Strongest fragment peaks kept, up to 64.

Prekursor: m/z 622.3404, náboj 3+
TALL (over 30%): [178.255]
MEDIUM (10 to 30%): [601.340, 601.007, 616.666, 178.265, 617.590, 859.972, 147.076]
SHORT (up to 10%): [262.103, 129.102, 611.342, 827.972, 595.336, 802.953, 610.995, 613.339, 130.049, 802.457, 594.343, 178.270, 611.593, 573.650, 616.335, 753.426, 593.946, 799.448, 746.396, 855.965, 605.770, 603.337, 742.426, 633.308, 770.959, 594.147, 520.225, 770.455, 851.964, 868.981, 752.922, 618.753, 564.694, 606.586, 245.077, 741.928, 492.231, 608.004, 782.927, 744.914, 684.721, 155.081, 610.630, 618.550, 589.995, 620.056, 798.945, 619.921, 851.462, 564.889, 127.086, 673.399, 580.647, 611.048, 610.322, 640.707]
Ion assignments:
y1+ +Q: 147.076
y2+ +D: 262.103
y11++: 673.399
y12++ +H: 741.928
y13++ +N: 798.945
y14++ +N: 855.965
b2+ +GP: 155.081
b5+ +NNH: 520.225
b6+ +L: 633.308
b7+ +L: 746.396
b13++: 752.922
b14++ +V: 802.457
b15++ +D: 859.972
y1-NH3+: 130.049
y2-NH3+: 245.077
b15-NH3++: 851.462
a2+: 127.086
a5+: 492.231
precursor-CH4SO+++: 601.007
precursor-H2O+++: 616.335
precursor-NH3+++: 616.666
precursor-CH4SO+++ M+1: 601.340
b13++ M+1: 753.426
b14++ M+1: 802.953
b15-NH3++ M+1: 851.964
Best hit: GPNNHLLKNM(ox)KKIVDQ 0.99
Modified residues: oxidation on M10
Calculated monoisotopic mass: 1863.9989 Da
Precursor error: +0.3 ppm
Intensity explained: 37%
From protein: Carboxypeptidase E (CPE, P16870)
Protein positions: 206-221
Species: Homo sapiens
Neutral mass: 1863.999 Da
Order not fixed by the main ion series: G1-P2, K8-I13

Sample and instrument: Species of origin: Homo sapiens. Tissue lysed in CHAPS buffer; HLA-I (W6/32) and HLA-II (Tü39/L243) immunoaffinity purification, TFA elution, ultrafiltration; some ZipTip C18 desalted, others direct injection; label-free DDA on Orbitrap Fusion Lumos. Experimental condition: material: brain tumor tissue; clinical group: medulloblastoma; extract: HLA class II immunoprecipitation (Tü39 and L243). No digest: the peptides were measured without adding a protease. For these measurements the instrument was Orbitrap Fusion Lumos and fragmentation was done by HCD.